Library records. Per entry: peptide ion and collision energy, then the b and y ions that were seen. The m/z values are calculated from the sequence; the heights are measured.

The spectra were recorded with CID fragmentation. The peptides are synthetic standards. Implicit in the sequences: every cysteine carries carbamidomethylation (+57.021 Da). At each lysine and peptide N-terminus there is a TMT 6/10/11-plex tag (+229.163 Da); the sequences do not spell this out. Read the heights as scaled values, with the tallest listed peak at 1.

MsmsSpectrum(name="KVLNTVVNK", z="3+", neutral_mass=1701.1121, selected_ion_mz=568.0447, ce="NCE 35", ms2=[(294.218, 0.09, "b1 2+"), (295.197, 0.02, "y3 2+"), (343.752, 0.29, "b2 2+"), (344.731, 0.01, "y4 2+"), (376.276, 0.27, "y1"), (400.294, 0.41, "b3 2+"), (452.277, 0.01, "y6 2+"), (457.315, 0.48, "b4 2+"), (490.319, 0.55, "y2"), (507.839, 0.75, "b5 2+"), (508.819, 0.48, "y7 2+"), (557.373, 1.00, "b6 2+"), (558.353, 0.22, "y8 2+"), (587.428, 0.06, "b1"), (589.387, 0.92, "y3"), (606.908, 0.61, "b7 2+"), (663.929, 0.26, "b8 2+"), (686.497, 0.02, "b2"), (688.456, 0.23, "y4"), (789.503, 0.14, "y5"), (799.581, 0.03, "b3"), (903.546, 0.16, "y6"), (913.624, 0.03, "b4"), (1014.671, 0.02, "b5"), (1016.630, 0.04, "y7"), (1113.740, 0.03, "b6"), (1115.699, 0.02, "y8"), (1212.808, 0.02, "b7")])

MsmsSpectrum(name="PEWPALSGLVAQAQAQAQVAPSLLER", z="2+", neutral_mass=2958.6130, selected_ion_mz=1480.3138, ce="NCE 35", ms2=[(417.246, 0.02, "y3"), (456.266, 0.44, "b2"), (530.330, 0.03, "y4"), (617.362, 0.04, "y5"), (642.345, 0.85, "b3"), (714.414, 0.73, "y6"), (739.398, 0.12, "b4"), (741.407, 0.02, "y14 2+"), (785.452, 0.65, "y7"), (810.435, 0.53, "b5"), (840.955, 0.01, "y16 2+"), (884.520, 0.27, "y8"), (890.489, 0.04, "y17 2+"), (923.519, 0.61, "b6"), (1010.551, 0.36, "b7"), (1012.579, 0.26, "y9"), (1019.058, 0.03, "y20 2+"), (1067.572, 0.31, "b8"), (1075.600, 0.04, "y21 2+"), (1083.616, 0.56, "y10"), (1111.119, 0.02, "y22 2+"), (1159.645, 0.03, "y23 2+"), (1180.656, 0.86, "b9"), (1211.674, 0.30, "y11"), (1252.685, 0.11, "y24 2+"), (1279.725, 0.84, "b10"), (1282.711, 0.50, "y12"), (1317.206, 0.05, "y25 2+"), (1350.762, 0.44, "b11"), (1410.770, 0.35, "y13"), (1478.820, 0.01, "b12"), (1481.807, 0.06, "y14"), (1549.858, 0.26, "b13"), (1609.866, 0.36, "y15"), (1677.916, 0.29, "b14"), (1680.903, 1.00, "y16"), (1748.953, 0.22, "b15"), (1779.971, 0.57, "y17"), (1877.012, 0.27, "b16"), (1893.055, 0.15, "y18"), (1948.049, 0.21, "b17"), (1950.077, 0.50, "y19")])

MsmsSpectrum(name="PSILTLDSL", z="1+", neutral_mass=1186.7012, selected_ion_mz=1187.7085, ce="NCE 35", ms2=[(414.255, 0.06, "b2"), (527.339, 0.13, "b3"), (640.423, 0.23, "b4"), (741.471, 0.23, "b5"), (854.555, 0.18, "b6"), (969.582, 1.00, "b7"), (1056.614, 0.24, "b8")])

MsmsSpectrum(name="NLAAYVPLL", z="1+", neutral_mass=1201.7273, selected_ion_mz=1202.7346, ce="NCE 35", ms2=[(457.297, 0.03, "b2"), (528.334, 0.08, "b3"), (599.371, 0.17, "b4"), (762.435, 0.53, "b5"), (861.503, 1.00, "b6"), (958.556, 0.01, "b7"), (1071.640, 0.09, "b8")])

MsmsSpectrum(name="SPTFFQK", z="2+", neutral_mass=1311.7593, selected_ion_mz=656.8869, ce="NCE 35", ms2=[(317.202, 0.47, "b1"), (376.276, 0.20, "y1"), (498.789, 0.12, "y6 2+"), (504.334, 0.21, "y2"), (515.303, 0.06, "b3"), (651.403, 0.16, "y3"), (662.371, 0.04, "b4"), (798.471, 0.09, "y4"), (809.440, 0.13, "b5"), (899.519, 0.05, "y5"), (937.498, 0.11, "b6"), (996.572, 1.00, "y6")])

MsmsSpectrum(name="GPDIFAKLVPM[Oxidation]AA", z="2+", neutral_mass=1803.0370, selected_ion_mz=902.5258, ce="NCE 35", ms2=[(405.180, 0.07, "y4"), (499.271, 0.12, "b3"), (594.363, 0.07, "b7 2+"), (612.355, 0.01, "b4"), (650.905, 0.19, "b8 2+"), (700.439, 1.00, "b9 2+"), (748.966, 0.02, "b10 2+"), (759.424, 0.02, "b5"), (822.483, 0.06, "b11 2+"), (830.461, 0.02, "b6"), (858.002, 0.07, "b12 2+"), (1187.719, 0.02, "b7"), (1192.696, 0.01, "y9"), (1300.803, 0.04, "b8"), (1305.780, 0.05, "y10"), (1399.871, 0.25, "b9")])

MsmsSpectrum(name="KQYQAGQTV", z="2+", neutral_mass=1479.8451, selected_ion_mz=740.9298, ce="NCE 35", ms2=[(503.808, 0.20, "b4 2+"), (539.326, 0.17, "b5 2+"), (567.837, 0.13, "b6 2+"), (587.428, 0.06, "b1"), (631.867, 1.00, "b7 2+"), (682.390, 0.39, "b8 2+"), (715.487, 0.05, "b2"), (878.550, 0.06, "b3"), (1006.609, 0.10, "b4"), (1077.646, 0.05, "b5"), (1134.667, 0.05, "b6"), (1262.726, 0.02, "b7")])

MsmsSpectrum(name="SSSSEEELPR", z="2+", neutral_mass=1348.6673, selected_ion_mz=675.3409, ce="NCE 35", ms2=[(272.172, 0.13, "y2"), (317.202, 0.08, "b1"), (385.256, 0.56, "y3"), (386.695, 0.09, "y6 2+"), (404.234, 0.07, "b2"), (473.727, 0.02, "y8 2+"), (491.266, 0.07, "b3"), (514.298, 0.50, "y4"), (578.298, 0.10, "b4"), (643.341, 0.52, "y5"), (707.341, 0.38, "b5"), (772.384, 0.05, "y6"), (836.383, 0.51, "b6"), (859.416, 0.09, "y7"), (946.448, 0.11, "y8"), (965.426, 1.00, "b7"), (1033.480, 0.17, "y9"), (1078.510, 0.57, "b8"), (1175.563, 0.08, "b9")])

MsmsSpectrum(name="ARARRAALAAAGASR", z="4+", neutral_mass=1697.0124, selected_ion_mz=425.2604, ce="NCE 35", ms2=[(175.119, 0.06, "y1"), (231.127, 0.02, "y5 2+"), (262.151, 0.03, "y2"), (266.646, 0.03, "y6 2+"), (280.854, 0.03, "b5 3+"), (304.533, 0.02, "b6 3+"), (328.212, 0.04, "b7 3+"), (333.188, 0.06, "y3"), (342.727, 0.01, "b4 2+"), (365.907, 0.08, "b8 3+"), (389.586, 0.09, "b9 3+"), (390.210, 0.44, "y4"), (390.899, 0.09, "y12 3+"), (413.265, 0.35, "b10 3+"), (414.578, 1.00, "y13 3+"), (436.944, 0.09, "b11 3+"), (456.296, 0.11, "b6 2+"), (457.308, 0.01, "b2"), (461.247, 0.22, "y5"), (479.630, 0.09, "b13 3+"), (491.815, 0.03, "b7 2+"), (508.641, 0.18, "b14 3+"), (528.346, 0.03, "b3"), (532.284, 0.15, "y6"), (548.357, 0.03, "b8 2+"), (583.875, 0.04, "b9 2+"), (585.844, 0.01, "y12 2+"), (603.321, 0.08, "y7"), (619.394, 0.08, "b10 2+"), (654.912, 0.02, "b11 2+"), (683.423, 0.03, "b12 2+"), (684.447, 0.03, "b4"), (716.405, 0.01, "y8")])